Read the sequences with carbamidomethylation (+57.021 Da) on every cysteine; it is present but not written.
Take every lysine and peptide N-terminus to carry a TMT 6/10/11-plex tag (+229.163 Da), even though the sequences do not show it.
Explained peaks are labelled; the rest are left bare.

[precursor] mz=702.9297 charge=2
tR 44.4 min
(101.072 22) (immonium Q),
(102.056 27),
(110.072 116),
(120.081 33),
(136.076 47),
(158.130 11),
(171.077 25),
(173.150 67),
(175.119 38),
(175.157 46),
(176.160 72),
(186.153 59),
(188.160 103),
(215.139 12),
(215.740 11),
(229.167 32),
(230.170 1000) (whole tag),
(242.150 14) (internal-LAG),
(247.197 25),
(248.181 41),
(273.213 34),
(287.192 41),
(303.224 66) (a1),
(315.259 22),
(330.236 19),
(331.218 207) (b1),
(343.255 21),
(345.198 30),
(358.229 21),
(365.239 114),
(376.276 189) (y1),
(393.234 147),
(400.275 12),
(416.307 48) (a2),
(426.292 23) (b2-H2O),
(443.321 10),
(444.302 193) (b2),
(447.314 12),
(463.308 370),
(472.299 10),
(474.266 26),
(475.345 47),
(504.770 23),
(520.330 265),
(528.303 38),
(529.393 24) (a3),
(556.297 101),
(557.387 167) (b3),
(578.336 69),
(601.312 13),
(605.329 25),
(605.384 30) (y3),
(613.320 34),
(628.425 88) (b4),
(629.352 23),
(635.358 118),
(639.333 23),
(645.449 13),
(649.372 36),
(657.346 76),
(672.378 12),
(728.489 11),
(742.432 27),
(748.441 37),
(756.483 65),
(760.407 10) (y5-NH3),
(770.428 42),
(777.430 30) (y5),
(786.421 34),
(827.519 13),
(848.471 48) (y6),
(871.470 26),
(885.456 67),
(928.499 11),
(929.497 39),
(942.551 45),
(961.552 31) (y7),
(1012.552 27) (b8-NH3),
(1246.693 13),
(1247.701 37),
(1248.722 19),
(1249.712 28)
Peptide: TLLAGDTQK (confident)
Modifications: only the fixed ones | Calculated mass: 1403.8390 Da | Bond coverage: 6 of 8 | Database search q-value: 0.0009 | Source protein: Microtubule-actin cross-linking factor 1, isoforms 6/7 (Macf1, Q69ZZ9) | Taxon: Mus musculus | Residues whose order the peaks leave open: G5-D6, T7-Q8

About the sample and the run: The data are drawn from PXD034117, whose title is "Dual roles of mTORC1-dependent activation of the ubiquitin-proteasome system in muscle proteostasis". Material from Mus musculus was analysed. The sample: material: skeletal muscle. Proteolytic enzyme: trypsin. Data were collected on Q Exactive HF.